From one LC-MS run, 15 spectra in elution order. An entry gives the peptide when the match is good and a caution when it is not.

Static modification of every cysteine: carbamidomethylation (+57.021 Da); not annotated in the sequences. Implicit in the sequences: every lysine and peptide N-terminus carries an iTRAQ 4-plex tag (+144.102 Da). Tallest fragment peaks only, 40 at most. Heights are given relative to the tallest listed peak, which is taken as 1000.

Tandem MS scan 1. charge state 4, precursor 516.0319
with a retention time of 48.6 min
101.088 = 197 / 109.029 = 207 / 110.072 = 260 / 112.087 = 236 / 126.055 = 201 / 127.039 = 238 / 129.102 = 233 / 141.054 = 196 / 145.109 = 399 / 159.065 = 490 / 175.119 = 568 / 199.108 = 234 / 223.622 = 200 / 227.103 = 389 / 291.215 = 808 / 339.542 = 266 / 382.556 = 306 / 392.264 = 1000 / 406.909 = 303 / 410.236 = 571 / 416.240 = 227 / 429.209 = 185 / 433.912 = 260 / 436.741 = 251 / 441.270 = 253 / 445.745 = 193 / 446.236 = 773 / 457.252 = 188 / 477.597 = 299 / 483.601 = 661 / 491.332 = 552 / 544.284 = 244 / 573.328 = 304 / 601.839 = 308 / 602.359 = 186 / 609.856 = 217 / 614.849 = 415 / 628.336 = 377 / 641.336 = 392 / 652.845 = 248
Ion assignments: y1 = 291.22 | y2 = 392.26 | y3 = 491.33 | y4-H2O = 602.36 | b6-H3PO4^2+ = 573.33 | intact tag = 145.11
Proposed sequence: KES(+79.97)KEETPEVTK
Match confidence: leaning, 65%
Lower-ranked matches: KESKEET(+79.97)PEVTK (doubtful, 25%)
Localization is not certain.
Source protein: Microtubule-associated protein 1B (Map1b, P14873)
Protein positions: 559-570

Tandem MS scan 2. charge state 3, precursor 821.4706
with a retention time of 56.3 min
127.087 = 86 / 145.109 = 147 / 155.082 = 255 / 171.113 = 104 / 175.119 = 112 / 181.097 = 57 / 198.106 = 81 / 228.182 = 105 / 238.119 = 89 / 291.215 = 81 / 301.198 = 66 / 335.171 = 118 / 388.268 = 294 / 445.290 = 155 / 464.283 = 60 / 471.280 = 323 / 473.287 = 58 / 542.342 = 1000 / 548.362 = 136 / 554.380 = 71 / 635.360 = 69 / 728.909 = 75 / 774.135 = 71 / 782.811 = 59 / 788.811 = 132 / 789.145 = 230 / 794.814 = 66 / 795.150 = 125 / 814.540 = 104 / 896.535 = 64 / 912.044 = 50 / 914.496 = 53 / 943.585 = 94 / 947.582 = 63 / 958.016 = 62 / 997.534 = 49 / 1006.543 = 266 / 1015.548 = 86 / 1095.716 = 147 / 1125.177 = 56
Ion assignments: y1 = 291.22 | y2 = 388.27 | y3 = 445.29 | y4 = 542.34 | y5 = 814.54 | y8 = 1095.72 | y8^2+ = 548.36 | y15^2+ = 947.58 | b3-H3PO4 = 471.28 | b6-H3PO4^2+ = 464.28 | b10-H3PO4^2+ = 635.36 | b14-H3PO4^2+ = 912.04 | p-H3PO4^3+ = 788.81 | internal PG-CO = 127.09 | internal PG = 155.08 | internal PALK = 554.38 | intact tag = 145.11 | p-H3PO4^3+ isotope = 789.15
Proposed sequence: RTS(+79.97)PSKPSSAPALKPGPK
Match confidence: leaning, 75%
Lower-ranked matches: RTSPS(+79.97)KPSSAPALKPGPK (doubtful, 5%); RT(+79.97)SPSKPSSAPALKPGPK (doubtful, 5%)
Localization is not certain.
Source protein: Microtubule-associated protein 4 (Map4, P27546)
Protein positions: 758-775

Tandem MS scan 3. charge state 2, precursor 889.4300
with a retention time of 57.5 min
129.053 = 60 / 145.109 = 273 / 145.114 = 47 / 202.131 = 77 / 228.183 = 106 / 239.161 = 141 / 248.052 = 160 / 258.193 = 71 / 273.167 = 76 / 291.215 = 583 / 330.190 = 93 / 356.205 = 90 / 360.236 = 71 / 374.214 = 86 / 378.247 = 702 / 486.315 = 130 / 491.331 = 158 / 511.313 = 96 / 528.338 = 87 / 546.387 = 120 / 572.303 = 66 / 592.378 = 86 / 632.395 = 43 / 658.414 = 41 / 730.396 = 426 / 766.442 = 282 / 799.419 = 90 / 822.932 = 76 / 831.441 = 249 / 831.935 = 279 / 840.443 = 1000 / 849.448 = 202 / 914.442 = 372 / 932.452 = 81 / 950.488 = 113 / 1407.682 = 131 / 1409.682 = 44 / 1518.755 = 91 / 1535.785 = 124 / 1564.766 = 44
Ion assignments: y1 = 291.22 | y2 = 378.25 | y3 = 491.33 | y4 = 592.38 | y6 = 766.44 | b1 = 258.19 | b3 = 528.34 | b5 = 730.40 | y2-H2O = 360.24 | y8-H3PO4 = 950.49 | b3-NH3 = 511.31 | b6-H3PO4 = 799.42 | b7-H3PO4 = 914.44 | p-H3PO4^2+ = 840.44 | intact tag = 145.11
Proposed sequence: LNRSDS(+79.97)DSSTLSK
Match confidence: fairly confident, 90%
Lower-ranked matches: nothing close
Mods: phosphorylation on S6
Chemical formula: C63[13C]6H121N20[15N]2O30P
Share of listed intensity explained: 62%
Bond coverage: 8 of 12
Source protein: Protein KIBRA (Wwc1, Q5SXA9)
Protein positions: 934-946

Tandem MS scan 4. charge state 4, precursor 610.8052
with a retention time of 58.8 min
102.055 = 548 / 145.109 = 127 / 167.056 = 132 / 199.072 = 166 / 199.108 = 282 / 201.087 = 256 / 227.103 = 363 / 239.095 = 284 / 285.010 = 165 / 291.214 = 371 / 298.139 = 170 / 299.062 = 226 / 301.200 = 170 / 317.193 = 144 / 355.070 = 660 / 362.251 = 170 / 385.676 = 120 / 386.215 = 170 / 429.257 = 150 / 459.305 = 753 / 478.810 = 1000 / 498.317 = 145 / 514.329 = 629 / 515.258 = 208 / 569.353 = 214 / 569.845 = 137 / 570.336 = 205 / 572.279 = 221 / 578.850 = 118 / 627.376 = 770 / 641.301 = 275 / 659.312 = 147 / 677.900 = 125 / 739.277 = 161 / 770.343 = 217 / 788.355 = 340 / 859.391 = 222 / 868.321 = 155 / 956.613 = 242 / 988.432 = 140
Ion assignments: y1 = 291.21 | y2 = 362.25 | y3 = 459.31 | y6 = 956.61 | y6^2+ = 478.81 | y7^2+ = 514.33 | y8^2+ = 578.85 | y9^2+ = 627.38 | y10^2+ = 677.90 | b2 = 317.19 | y4-H2O = 569.35 | y4-NH3 = 570.34 | y8-H2O^2+ = 569.85 | b3-H3PO4 = 386.22 | b4-H3PO4 = 515.26 | b5-H3PO4 = 572.28 | b6-H3PO4 = 659.31 | b6-H2O = 739.28 | b7-H3PO4 = 788.36 | b7-H2O = 868.32 | b8-H3PO4 = 859.39 | b9-H3PO4 = 988.43 | internal TP = 199.11 | internal EA = 201.09 | internal PE = 227.10 | internal PEA = 298.14 | internal PKQ = 498.32 | E immonium = 102.06 | intact tag = 145.11
Proposed sequence: TAS(+79.97)EGSEAETPEAPKQPAK
Match confidence: fairly confident, 95%
Lower-ranked matches: nothing close
Mods: phosphorylation on S3
Chemical formula: C92[13C]9H167N25[15N]3O39P
Share of listed intensity explained: 77%
Bond coverage: 9 of 18
Source protein: La-related protein 7 (Larp7, Q05CL8)
Protein positions: 251-269

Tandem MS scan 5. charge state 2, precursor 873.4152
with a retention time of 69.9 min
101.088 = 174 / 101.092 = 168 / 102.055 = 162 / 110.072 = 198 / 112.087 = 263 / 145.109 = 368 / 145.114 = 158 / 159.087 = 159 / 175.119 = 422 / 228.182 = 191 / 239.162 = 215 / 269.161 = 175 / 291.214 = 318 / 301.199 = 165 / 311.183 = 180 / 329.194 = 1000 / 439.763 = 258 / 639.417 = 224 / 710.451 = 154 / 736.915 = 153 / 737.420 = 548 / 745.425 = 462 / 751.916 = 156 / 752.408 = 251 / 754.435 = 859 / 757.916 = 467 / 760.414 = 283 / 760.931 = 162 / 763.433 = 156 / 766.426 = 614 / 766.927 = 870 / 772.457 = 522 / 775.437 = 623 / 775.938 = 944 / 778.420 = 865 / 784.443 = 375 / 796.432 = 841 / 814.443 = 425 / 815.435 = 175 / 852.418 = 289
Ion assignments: y1 = 175.12 | y3 = 329.19 | b5 = 852.42 | y3-H2O = 311.18 | y8-H3PO4 = 796.43 | b4-H3PO4 = 639.42 | b5-H3PO4 = 754.44 | R-NH3 immonium = 112.09 | intact tag = 145.11
Proposed sequence: RRIS(+79.97)DPLTSS(+79.97)PGR
Match confidence: leaning, 80%
Lower-ranked matches: nothing close

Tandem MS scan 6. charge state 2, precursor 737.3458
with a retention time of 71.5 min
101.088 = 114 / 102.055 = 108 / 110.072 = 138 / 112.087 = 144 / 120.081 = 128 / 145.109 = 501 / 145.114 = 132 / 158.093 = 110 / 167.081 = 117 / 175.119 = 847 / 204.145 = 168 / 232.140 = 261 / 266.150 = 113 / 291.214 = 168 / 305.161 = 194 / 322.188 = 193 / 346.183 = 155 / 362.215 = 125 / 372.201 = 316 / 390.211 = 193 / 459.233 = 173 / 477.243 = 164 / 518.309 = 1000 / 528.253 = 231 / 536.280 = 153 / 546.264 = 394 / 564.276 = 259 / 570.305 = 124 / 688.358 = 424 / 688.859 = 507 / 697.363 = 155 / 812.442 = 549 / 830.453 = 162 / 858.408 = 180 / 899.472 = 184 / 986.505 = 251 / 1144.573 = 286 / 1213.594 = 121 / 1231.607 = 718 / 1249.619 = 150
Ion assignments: y1 = 175.12 | y2 = 322.19 | y4 = 518.31 | b1 = 232.14 | b3 = 390.21 | b4 = 477.24 | b5 = 564.28 | y1-NH3 = 158.09 | y2-NH3 = 305.16 | y7-H3PO4 = 812.44 | y8-H3PO4 = 899.47 | y9-H3PO4 = 986.51 | y11-H3PO4 = 1144.57 | b3-H2O = 372.20 | b4-H2O = 459.23 | b5-H2O = 546.26 | b8-H3PO4 = 858.41 | a1 = 204.15 | a3 = 362.22 | a5 = 536.28 | p-H3PO4^2+ = 688.36 | R-NH3 immonium = 112.09 | F immonium = 120.08 | intact tag = 145.11 | p-H3PO4^2+ isotope = 688.86
Proposed sequence: SGTSSPQS(+79.97)PVFR
Match confidence: fairly confident, 95%
Lower-ranked matches: nothing close
Mods: phosphorylation on S8
Chemical formula: C57[13C]3H97N17[15N]O23P
Share of listed intensity explained: 74%
Bond coverage: 7 of 11
Source protein: Actin filament-associated protein 1 (Afap1, Q80YS6)
Protein positions: 662-673

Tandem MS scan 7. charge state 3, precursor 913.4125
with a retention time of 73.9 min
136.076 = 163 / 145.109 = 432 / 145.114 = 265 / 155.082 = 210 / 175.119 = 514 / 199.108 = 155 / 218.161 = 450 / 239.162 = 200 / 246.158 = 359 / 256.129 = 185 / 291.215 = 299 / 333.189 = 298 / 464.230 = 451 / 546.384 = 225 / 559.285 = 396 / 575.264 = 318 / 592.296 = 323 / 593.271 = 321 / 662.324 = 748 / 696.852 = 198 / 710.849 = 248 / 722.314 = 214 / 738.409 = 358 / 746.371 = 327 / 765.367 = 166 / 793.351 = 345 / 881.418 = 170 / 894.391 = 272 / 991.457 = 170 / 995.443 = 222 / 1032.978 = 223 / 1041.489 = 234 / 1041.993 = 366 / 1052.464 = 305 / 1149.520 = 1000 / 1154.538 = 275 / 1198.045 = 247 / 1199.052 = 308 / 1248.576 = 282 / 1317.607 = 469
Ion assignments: y1 = 175.12 | y4 = 464.23 | y5 = 593.27 | y6 = 722.31 | y7 = 793.35 | y8 = 894.39 | y9 = 995.44 | y10 = 1052.46 | y11 = 1149.52 | y11^2+ = 575.26 | y13 = 1317.61 | b1 = 246.16 | b2 = 333.19 | b4 = 559.29 | b9^2+ = 592.30 | y20-H3PO4^2+ = 1041.49 | y22-H3PO4^2+ = 1154.54 | y23-H3PO4^2+ = 1198.05 | b11-H3PO4^2+ = 662.32 | b12-H3PO4^2+ = 710.85 | b13-H3PO4^2+ = 746.37 | a1 = 218.16 | internal PG = 155.08 | internal PGT = 256.13 | intact tag = 145.11 | y20-H3PO4^2+ isotope = 1041.99
Proposed sequence: TSPEPQRENAS(+79.97)PAPGTTAEEAMSR
Match confidence: confident, 99%
Lower-ranked matches: nothing close
Mods: phosphorylation on S11
Chemical formula: C105[13C]3H177N33[15N]O45PS
Share of listed intensity explained: 75%
Bond coverage: 14 of 23
Source protein: Large proline-rich protein BAG6 (Bag6, Q9Z1R2)
Protein positions: 985-1008

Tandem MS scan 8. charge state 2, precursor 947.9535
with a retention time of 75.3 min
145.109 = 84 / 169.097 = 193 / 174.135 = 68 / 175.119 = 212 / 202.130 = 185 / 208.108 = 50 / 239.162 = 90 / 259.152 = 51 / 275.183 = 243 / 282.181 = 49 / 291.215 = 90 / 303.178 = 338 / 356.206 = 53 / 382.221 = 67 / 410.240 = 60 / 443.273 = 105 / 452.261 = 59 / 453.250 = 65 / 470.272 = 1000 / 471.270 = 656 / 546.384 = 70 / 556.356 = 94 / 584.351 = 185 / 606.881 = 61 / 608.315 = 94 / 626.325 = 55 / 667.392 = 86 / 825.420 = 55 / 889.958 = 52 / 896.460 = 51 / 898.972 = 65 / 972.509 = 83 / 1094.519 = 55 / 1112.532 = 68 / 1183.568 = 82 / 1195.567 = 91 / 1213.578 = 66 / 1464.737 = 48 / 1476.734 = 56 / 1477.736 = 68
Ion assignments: y1 = 175.12 | y4 = 470.27 | b1 = 202.13 | b2 = 303.18 | b4 = 471.27 | b5 = 584.35 | b9 = 972.51 | y4-H2O = 452.26 | y6-H3PO4 = 626.33 | y8-H3PO4 = 825.42 | y9-H3PO4 = 896.46 | y11-H3PO4 = 1112.53 | y12-H3PO4 = 1213.58 | b3-H2O = 382.22 | b6-H2O = 667.39 | a1 = 174.14 | a2 = 275.18 | a4 = 443.27 | a5 = 556.36 | p-H3PO4^2+ = 898.97 | internal PA = 169.10 | internal PAL = 282.18 | intact tag = 145.11
Proposed sequence: GTPALTSEAAQSS(+79.97)PPTR
Match confidence: fairly confident, 95%
Lower-ranked matches: nothing close
Mods: phosphorylation on S13
Chemical formula: C73[13C]3H128N22[15N]O31P
Share of listed intensity explained: 78%
Bond coverage: 7 of 16
Source protein: Ras-associating and dilute domain-containing protein (Radil, Q69Z89)
Protein positions: 223-239

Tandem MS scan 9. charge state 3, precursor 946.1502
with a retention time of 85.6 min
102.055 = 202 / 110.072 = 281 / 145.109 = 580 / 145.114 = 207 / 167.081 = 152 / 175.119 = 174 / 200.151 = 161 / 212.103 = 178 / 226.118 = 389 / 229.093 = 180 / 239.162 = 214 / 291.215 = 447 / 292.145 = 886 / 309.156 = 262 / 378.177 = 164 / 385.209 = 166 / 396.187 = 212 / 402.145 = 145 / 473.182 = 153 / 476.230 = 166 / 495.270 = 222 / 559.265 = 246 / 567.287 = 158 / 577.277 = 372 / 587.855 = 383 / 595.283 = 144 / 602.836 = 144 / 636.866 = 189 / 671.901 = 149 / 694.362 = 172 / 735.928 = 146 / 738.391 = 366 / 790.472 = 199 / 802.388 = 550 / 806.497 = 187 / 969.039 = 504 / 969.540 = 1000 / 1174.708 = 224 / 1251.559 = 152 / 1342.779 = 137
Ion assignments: y1 = 291.22 | y4 = 806.50 | y8 = 1174.71 | y8^2+ = 587.86 | b1 = 292.15 | b3 = 476.23 | b4 = 577.28 | b6 = 802.39 | y10-H3PO4^2+ = 671.90 | y12-H3PO4^2+ = 735.93 | y17-H3PO4^2+ = 969.04 | b4-H2O = 559.27 | b6-CH4SO = 738.39 | internal PN = 212.10 | internal PQ = 226.12 | internal PPN = 309.16 | internal PPNS = 396.19 | E immonium = 102.06 | intact tag = 145.11 | y17-H3PO4^2+ isotope = 969.54
Proposed sequence: M(+15.99)PSTPQPPNSAGAVS(+79.97)PTGIKNEK
Match confidence: fairly confident, 90%
Lower-ranked matches: nothing close
Mods: oxidation on M1 and phosphorylation on S15
Chemical formula: C110[13C]9H199N31[15N]3O41PS
Share of listed intensity explained: 68%
Bond coverage: 7 of 22
Source protein: Transcription factor SOX-6 (Sox6, P40645)
Protein positions: 385-407

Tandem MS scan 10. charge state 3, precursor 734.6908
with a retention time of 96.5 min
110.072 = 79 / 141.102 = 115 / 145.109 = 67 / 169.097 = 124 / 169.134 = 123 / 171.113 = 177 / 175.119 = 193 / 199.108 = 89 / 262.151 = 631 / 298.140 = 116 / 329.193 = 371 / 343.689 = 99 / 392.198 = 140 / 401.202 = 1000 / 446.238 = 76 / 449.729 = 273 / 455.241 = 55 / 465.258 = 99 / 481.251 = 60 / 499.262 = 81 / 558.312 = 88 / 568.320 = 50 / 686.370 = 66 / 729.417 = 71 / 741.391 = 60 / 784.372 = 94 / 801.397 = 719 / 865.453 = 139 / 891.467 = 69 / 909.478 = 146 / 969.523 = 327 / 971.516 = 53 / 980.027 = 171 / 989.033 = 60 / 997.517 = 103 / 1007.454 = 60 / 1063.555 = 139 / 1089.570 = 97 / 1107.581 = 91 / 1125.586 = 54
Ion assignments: y1 = 175.12 | y3 = 329.19 | y9 = 1007.45 | b4 = 558.31 | b5 = 686.37 | b5^2+ = 343.69 | b6 = 801.40 | b6^2+ = 401.20 | b7^2+ = 449.73 | b8 = 997.52 | b8^2+ = 499.26 | y7-H3PO4 = 741.39 | y9-H3PO4 = 909.48 | y9-H3PO4^2+ = 455.24 | y11-H3PO4 = 1107.58 | b6-NH3 = 784.37 | b6-H2O^2+ = 392.20 | a8 = 969.52 | internal PA-CO = 141.10 | internal PA = 169.10 | internal PT-CO = 171.11 | internal PT = 199.11 | internal PAE = 298.14 | intact tag = 145.11
Proposed sequence: RAGEQDPVPTPAELTS(+79.97)PGR
Match confidence: fairly confident, 90%
Lower-ranked matches: RAGEQDPVPTPAELT(+79.97)SPGR (doubtful, 5%)
Localization is not certain.
Mods: phosphorylation on S16
Chemical formula: C87[13C]3H149N27[15N]O34P
Share of listed intensity explained: 70%
Bond coverage: 8 of 18
Source protein: Sorbin and SH3 domain-containing protein 1 (Sorbs1, Q62417)
Protein positions: 170-188

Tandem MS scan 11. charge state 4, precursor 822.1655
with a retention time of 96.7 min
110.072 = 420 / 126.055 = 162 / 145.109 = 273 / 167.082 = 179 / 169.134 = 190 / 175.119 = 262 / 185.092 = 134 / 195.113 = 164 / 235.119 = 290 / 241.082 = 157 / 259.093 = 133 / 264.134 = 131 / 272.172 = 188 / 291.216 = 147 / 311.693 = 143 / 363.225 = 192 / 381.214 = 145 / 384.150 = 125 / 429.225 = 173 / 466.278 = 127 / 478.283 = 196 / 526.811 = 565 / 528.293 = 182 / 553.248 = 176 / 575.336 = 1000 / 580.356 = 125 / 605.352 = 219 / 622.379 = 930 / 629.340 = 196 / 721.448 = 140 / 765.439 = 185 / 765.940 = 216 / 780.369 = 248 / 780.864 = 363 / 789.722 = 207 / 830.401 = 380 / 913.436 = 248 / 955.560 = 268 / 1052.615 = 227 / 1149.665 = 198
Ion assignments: y1 = 175.12 | y2 = 272.17 | y5 = 622.38 | y5^2+ = 311.69 | y6 = 721.45 | y8 = 955.56 | y8^2+ = 478.28 | y9 = 1052.62 | y9^2+ = 526.81 | y10 = 1149.67 | y10^2+ = 575.34 | y14^2+ = 765.44 | b12^3+ = 553.25 | y5-NH3 = 605.35 | b12-H3PO4^2+ = 780.37 | internal PS-H2O = 167.08 | internal PS = 185.09 | internal PP = 195.11 | internal PH = 235.12 | internal VPSP = 381.21 | internal PPPH = 429.23 | internal PPPHV = 528.29 | H immonium = 110.07 | intact tag = 145.11 | y14^2+ isotope = 765.94 | b12-H3PO4^2+ isotope = 780.86
Proposed sequence: S(+79.97)HSDNGTDAFKEVPSPVPPPHVPPRPR
Match confidence: tentative, 55%
Lower-ranked matches: SHS(+79.97)DNGTDAFKEVPSPVPPPHVPPRPR (doubtful, 25%); SHSDNGT(+79.97)DAFKEVPSPVPPPHVPPRPR (doubtful, 5%)
Localization is not certain.
Source protein: Sorbin and SH3 domain-containing protein 2 (Sorbs2, Q3UTJ2)
Protein positions: 237-263

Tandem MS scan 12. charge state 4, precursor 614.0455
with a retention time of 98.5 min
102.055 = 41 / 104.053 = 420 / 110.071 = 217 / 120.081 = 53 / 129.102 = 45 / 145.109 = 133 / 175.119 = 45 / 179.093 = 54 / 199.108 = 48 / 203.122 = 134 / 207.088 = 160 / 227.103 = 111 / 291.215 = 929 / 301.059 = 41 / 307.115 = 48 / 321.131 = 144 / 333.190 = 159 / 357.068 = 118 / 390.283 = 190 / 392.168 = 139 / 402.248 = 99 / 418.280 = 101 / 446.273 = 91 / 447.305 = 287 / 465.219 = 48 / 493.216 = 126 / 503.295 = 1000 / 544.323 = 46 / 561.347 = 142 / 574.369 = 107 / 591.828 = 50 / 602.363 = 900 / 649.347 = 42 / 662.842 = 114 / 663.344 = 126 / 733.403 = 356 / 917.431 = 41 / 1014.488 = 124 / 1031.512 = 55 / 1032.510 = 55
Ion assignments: y1 = 291.22 | y2 = 390.28 | y3 = 447.31 | y4 = 561.35 | y8 = 1031.51 | b2 = 333.19 | b3 = 446.27 | b4 = 503.30 | b5 = 602.36 | b6 = 733.40 | y4-NH3 = 544.32 | y7-NH3 = 917.43 | y8-NH3 = 1014.49 | b12-H3PO4^2+ = 662.84 | a3 = 418.28 | a5 = 574.37 | internal PE-CO = 199.11 | internal PE = 227.10 | E immonium = 102.06 | M immonium = 104.05 | H immonium = 110.07 | intact tag = 145.11 | b12-H3PO4^2+ isotope = 663.34 | y8 isotope = 1032.51
Proposed sequence: STIGVMVTAS(+79.97)HNPEEDNGVK
Match confidence: tentative, 55%
Lower-ranked matches: STIGVMVT(+79.97)ASHNPEEDNGVK (tentative, 40%)
Localization is not certain.
Source protein: Phosphoacetylglucosamine mutase (Pgm3, Q9CYR6)
Protein positions: 55-74

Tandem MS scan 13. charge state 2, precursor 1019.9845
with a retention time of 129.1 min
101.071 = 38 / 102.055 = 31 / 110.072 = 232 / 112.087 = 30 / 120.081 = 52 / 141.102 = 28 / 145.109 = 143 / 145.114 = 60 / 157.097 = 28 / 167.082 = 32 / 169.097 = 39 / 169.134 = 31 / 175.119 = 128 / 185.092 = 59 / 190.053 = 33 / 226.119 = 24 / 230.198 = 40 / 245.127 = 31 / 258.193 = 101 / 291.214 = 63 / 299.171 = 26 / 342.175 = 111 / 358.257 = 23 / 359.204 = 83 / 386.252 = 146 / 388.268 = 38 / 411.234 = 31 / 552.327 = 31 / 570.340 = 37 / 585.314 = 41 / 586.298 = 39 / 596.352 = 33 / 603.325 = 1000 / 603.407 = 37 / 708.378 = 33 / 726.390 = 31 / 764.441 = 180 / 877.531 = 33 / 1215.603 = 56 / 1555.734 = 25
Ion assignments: y1 = 175.12 | y3 = 359.20 | y5 = 603.33 | y11 = 1215.60 | b1 = 258.19 | b2 = 386.25 | b4 = 570.34 | y2-NH3 = 245.13 | y3-NH3 = 342.18 | y5-H2O = 585.31 | y5-NH3 = 586.30 | y15-H3PO4 = 1555.73 | b4-H2O = 552.33 | b6-H3PO4 = 726.39 | a1 = 230.20 | a2 = 358.26 | internal PS-CO = 157.10 | internal PS-H2O = 167.08 | internal PS = 185.09 | internal QP = 226.12 | Q immonium = 101.07 | E immonium = 102.06 | R-NH3 immonium = 112.09 | F immonium = 120.08 | intact tag = 145.11
Proposed sequence: LQPSSS(+79.97)PETGLDPFPSR
Match confidence: leaning, 70%
Lower-ranked matches: LQPSS(+79.97)SPETGLDPFPSR (doubtful, 20%)
Localization is not certain.
Source protein: Ataxin-2-like protein (Atxn2l, Q7TQH0)
Protein positions: 557-573

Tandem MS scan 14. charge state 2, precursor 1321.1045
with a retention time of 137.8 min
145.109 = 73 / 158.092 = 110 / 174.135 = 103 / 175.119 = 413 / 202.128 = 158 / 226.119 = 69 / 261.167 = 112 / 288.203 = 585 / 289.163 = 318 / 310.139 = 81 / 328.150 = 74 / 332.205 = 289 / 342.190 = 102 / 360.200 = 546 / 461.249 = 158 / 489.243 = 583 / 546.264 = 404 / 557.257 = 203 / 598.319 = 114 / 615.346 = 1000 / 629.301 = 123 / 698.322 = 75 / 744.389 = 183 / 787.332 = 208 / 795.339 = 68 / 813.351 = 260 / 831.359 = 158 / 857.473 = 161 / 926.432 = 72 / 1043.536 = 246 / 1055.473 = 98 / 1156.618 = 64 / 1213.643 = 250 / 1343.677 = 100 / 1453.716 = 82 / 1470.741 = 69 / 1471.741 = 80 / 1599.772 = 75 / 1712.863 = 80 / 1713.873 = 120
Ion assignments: y1 = 175.12 | y2 = 288.20 | y5 = 615.35 | y6 = 744.39 | y7 = 857.47 | y9 = 1043.54 | y10 = 1156.62 | y11 = 1213.64 | y13 = 1470.74 | y14 = 1599.77 | y15 = 1712.86 | b1 = 202.13 | b2 = 289.16 | b3 = 360.20 | b4 = 489.24 | b5 = 546.26 | y1-NH3 = 158.09 | y5-NH3 = 598.32 | y13-NH3 = 1453.72 | b3-H2O = 342.19 | b6-H2O = 629.30 | b8-H3PO4 = 831.36 | a1 = 174.14 | a2 = 261.17 | a3 = 332.21 | a4 = 461.25 | internal EPT-H2O = 310.14 | internal EPT = 328.15 | intact tag = 145.11 | y13 isotope = 1471.74 | y15 isotope = 1713.87
Proposed sequence: GSAEGTS(+79.97)DLEQEGLGEIEPTEIR
Match confidence: tentative, 60%
Lower-ranked matches: GSAEGT(+79.97)SDLEQEGLGEIEPTEIR (tentative, 40%)
Localization is not certain.
Source protein: PHD and RING finger domain-containing protein 1 (Phrf1, A6H619)
Protein positions: 913-935

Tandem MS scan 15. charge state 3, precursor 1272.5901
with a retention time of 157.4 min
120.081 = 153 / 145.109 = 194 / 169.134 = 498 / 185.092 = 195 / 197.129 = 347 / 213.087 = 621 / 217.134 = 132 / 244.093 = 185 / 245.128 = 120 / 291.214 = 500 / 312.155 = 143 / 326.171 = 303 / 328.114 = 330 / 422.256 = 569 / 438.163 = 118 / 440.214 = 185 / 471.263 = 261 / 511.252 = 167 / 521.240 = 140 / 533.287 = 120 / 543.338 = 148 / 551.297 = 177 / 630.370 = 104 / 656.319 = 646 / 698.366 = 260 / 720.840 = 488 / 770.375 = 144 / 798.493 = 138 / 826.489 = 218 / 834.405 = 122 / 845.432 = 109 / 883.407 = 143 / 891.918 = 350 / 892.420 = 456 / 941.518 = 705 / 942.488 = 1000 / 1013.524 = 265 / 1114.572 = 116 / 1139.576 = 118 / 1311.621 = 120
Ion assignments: y1 = 291.21 | y2 = 422.26 | y3 = 551.30 | y4 = 698.37 | y5 = 845.43 | y6 = 942.49 | y7 = 1013.52 | y8 = 1114.57 | b3 = 543.34 | b4 = 630.37 | b6 = 826.49 | b7 = 941.52 | b7^2+ = 471.26 | y3-H2O = 533.29 | b11-H3PO4 = 1311.62 | b11-H3PO4^2+ = 656.32 | b12-H3PO4^2+ = 720.84 | b13-H3PO4^2+ = 770.38 | b14-H3PO4^2+ = 834.41 | b15-H3PO4^2+ = 891.92 | a6 = 798.49 | internal PV-CO = 169.13 | internal SP = 185.09 | internal PV = 197.13 | internal DP = 213.09 | internal PF-CO = 217.13 | internal QD = 244.09 | internal PF = 245.13 | internal PVD = 312.16 | internal PVE = 326.17 | internal DPD = 328.11 | internal VQDP = 440.21 | internal PVENA = 511.25 | internal PFFE = 521.24 | F immonium = 120.08 | intact tag = 145.11 | b15-H3PO4^2+ isotope = 892.42
Proposed sequence: LERSPVDES(+79.97)GDEVQDPDVPVENATAPFFEMK
Match confidence: confident, 99%
Lower-ranked matches: nothing close
Mods: phosphorylation on S9
Chemical formula: C157[13C]6H252N39[15N]2O60PS
Share of listed intensity explained: 97%
Bond coverage: 12 of 30

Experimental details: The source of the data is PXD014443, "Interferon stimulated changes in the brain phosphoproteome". The specimen is from Mus musculus. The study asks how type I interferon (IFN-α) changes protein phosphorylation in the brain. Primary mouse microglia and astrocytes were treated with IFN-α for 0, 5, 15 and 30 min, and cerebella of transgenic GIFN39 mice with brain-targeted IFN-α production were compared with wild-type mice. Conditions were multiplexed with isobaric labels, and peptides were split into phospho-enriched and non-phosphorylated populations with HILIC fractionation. Conditions of this sample: material: primary astrocytes; extract: singly phosphorylated peptides; fraction: 2. The proteins underwent trypsin digestion. Which instrument? Q Exactive.